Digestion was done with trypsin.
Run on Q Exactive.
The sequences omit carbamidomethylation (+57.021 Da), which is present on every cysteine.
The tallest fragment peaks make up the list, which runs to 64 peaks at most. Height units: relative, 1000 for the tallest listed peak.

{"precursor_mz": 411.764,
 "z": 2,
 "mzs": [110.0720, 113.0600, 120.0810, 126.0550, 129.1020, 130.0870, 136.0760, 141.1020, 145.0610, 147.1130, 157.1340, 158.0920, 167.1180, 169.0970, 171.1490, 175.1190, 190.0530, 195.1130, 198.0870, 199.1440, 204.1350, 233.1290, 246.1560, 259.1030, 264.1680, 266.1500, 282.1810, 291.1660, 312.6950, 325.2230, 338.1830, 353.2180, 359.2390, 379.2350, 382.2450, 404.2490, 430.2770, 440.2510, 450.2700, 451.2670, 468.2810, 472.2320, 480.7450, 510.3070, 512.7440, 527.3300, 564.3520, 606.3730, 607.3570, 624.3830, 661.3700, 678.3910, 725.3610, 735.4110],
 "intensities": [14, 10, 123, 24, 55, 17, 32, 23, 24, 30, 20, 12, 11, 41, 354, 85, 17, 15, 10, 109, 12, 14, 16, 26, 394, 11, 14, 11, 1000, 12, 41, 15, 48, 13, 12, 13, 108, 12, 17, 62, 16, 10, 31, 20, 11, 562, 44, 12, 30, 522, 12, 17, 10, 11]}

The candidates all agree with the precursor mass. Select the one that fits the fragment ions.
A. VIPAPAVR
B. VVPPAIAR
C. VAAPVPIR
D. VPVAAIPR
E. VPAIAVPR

B

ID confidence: firm, 99%
Ion assignments:
141.1020	int PA-CO
158.0920	y1-NH3+
167.1180	int PP-CO
169.0970	int PA
171.1490	a2+
175.1190	y1+
195.1130	int PP
199.1440	b2+
246.1560	y2+
264.1680	y5++
266.1500	int PPA
282.1810	int PAI
312.6950	y6++
353.2180	int PAIA
359.2390	y3+
379.2350	int PPAI
430.2770	y4+
450.2700	int PPAIA
510.3070	y5-NH3+
527.3300	y5+
607.3570	y6-NH3+
624.3830	y6+